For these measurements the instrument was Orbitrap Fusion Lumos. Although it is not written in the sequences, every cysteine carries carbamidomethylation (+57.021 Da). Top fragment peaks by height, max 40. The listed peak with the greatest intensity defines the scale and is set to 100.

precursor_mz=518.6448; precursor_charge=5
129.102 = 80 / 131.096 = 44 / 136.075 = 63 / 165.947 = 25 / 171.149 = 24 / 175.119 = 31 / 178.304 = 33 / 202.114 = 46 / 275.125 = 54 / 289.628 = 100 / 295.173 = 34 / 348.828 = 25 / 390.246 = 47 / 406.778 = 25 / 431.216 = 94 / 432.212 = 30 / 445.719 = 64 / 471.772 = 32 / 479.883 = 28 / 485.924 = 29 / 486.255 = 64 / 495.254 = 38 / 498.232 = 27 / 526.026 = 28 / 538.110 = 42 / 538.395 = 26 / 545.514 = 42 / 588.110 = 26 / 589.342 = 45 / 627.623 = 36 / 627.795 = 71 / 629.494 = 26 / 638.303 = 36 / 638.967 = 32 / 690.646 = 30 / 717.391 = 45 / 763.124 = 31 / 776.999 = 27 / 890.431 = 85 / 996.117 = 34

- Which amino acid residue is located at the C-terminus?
  R = arginine.

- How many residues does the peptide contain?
  The peptide has 23 residues.

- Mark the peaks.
  b5^2 = 289.628; b4 = 431.216; y8 = 890.431; y8^2 = 445.719; imm. Y = 136.075; b2 = 275.125; y3 = 390.246; y5 = 589.342; y9^2 = 495.254; y17^3 = 638.303; y5^2 = 295.173; y1 = 175.119; b4 iso1 = 432.212; b13^3 = 479.883

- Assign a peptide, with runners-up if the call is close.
  HHGVM(ox)VGM(ox)NQKDAYVGDEAQSKR
Conf.: 0.99

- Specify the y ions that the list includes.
  y1, y3, y5, y8, y9 and y17.

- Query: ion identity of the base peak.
  The peak at m/z 289.628 is the ion b5^2, which here means the first 5 residues (HHGVM), charge 2+.

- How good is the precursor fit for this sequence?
  Compared with the calculated m/z (518.6445), the error amounts to +0.6 ppm.